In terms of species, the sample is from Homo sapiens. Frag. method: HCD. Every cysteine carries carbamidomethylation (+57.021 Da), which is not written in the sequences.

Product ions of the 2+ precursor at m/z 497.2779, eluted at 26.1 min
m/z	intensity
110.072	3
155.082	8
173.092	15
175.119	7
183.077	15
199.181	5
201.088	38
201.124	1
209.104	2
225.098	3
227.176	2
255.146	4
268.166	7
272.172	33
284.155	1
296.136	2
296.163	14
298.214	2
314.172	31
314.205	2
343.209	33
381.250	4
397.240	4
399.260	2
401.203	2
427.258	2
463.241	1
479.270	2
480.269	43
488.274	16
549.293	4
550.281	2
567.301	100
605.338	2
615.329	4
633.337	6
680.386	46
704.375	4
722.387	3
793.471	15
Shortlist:
1. EALLSHAPR (99%)
Mods: none; Calculated mass: 992.5403 Da; Backbone bonds with an ion: 7 of 8; Protein match: Cyclin-dependent kinase 16 (CDK16, Q00536); Location: 406-414; Organism: Homo sapiens; Neutral mass: 992.541 Da; Stretches of unproven order: E1-A2
Ion assignments:
110.072	3	immonium H
155.082	8	unassigned
173.092	15	a2
175.119	7	y1
183.077	15	b2-18
199.181	5	internal LL-28
201.088	38	b2
201.124	1	internal LS
209.104	2	internal HA
225.098	3	internal SH
227.176	2	internal LL
255.146	4	y2-17
268.166	7	unassigned
272.172	33	y2
284.155	1	y5^2
296.136	2	internal SHA
296.163	14	b3-18
298.214	2	internal ALL
314.172	31	b3
314.205	2	unassigned
343.209	33	y3
381.250	4	unassigned
397.240	4	y7^2
399.260	2	a4
401.203	2	unassigned
427.258	2	b4
463.241	1	y4-17
479.270	2	unassigned
480.269	43	y4
488.274	16	precursor-18^2
549.293	4	y5-18
550.281	2	y5-17
567.301	100	y5
605.338	2	unassigned
615.329	4	unassigned
633.337	6	b6-18
680.386	46	y6
704.375	4	b7-18
722.387	3	b7
793.471	15	y7